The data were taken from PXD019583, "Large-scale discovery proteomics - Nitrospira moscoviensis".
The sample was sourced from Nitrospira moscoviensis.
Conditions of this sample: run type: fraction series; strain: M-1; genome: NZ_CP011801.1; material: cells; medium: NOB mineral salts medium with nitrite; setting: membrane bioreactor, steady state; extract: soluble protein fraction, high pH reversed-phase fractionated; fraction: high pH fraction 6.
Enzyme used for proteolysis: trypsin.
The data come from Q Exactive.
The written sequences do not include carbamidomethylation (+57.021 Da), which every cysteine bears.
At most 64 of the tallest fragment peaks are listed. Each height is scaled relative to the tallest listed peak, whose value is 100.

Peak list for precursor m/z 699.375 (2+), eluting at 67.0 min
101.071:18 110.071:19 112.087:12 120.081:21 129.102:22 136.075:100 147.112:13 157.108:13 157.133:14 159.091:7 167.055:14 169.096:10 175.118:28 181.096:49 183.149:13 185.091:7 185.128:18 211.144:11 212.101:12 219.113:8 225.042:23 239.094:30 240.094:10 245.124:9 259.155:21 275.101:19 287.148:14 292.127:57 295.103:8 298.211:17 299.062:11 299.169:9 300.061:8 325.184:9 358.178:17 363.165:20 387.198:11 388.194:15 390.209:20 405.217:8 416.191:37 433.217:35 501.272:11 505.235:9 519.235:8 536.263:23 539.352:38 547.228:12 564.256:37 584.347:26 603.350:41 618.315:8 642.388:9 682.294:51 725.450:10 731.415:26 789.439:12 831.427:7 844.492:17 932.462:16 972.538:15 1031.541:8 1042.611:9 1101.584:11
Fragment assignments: immonium Q = 101.071; immonium F = 120.081; y1-H2O = 129.102; immonium Y = 136.075; y1 = 147.112; b2-NH3 = 275.101; b2 = 292.127; internal-PIM[Oxidation] = 358.178; b3 = 363.165; y5-CH4SO = 539.352; y5 = 603.350; y7-CH4SO = 725.450
Best candidate: YQAFVSVPIM[Oxidation]VK - 0.90
Mods: oxidation on M10 | Calculated monoisotopic mass: 1396.7425 Da | Protein match: ANTAR domain-containing protein (NITMOv2_1249, A0A0K2GAP7) | Residues whose order the peaks leave open: Y1-Q2, F4-V7, P8-V11